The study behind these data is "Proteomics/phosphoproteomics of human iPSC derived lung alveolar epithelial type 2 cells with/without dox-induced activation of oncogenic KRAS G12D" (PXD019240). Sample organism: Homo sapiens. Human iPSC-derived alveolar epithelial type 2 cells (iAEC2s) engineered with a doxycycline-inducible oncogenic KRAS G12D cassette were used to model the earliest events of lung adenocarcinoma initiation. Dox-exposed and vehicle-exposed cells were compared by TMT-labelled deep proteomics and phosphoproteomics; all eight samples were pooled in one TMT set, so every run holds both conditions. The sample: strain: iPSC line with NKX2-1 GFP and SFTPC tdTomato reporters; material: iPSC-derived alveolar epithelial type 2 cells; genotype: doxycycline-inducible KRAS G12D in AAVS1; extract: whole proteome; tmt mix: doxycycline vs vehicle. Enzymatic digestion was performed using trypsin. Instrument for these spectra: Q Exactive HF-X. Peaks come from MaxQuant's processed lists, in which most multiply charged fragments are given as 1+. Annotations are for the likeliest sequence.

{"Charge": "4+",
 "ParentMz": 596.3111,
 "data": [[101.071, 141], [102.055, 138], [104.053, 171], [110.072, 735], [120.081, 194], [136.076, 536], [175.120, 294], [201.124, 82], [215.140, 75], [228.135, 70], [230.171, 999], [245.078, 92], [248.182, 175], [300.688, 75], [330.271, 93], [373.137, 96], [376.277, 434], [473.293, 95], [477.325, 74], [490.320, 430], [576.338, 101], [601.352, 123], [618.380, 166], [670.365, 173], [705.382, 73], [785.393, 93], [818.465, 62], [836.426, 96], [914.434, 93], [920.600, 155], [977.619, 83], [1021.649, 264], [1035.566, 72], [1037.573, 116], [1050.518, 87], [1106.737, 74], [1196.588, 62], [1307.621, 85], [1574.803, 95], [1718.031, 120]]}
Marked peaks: 230.17 [tag ion] | 376.28 [y(1)] | 490.32 [y(2)] | 104.05 [M immonium] | 618.38 [y(3)] | 101.07 [Q immonium] | 102.06 [E immonium] | 601.35 [y(3)-NH3] | 576.34 [SMK(+229.16) internal] | 836.43 [b(5)] | 373.14 [DEQ internal] | 473.29 [y(2)-NH3] | 1050.52 [b(7)] | 1307.62 [b(9)] | 705.38 [SMK(+229.16)E internal]
Proposed sequence: MSMK(+229.16)EVDEQMLNVQNK(+229.16) - strong, 90%
Modified residues: a TMT 6/10/11-plex tag on K4 and a TMT 6/10/11-plex tag on K16
Chemical formula: C94[13C]8H174N24[15N]2O32S3
Mass error: -0.2 ppm
Order taken from the database: M1-E5, V6-D7, E8-Q9, M10-V13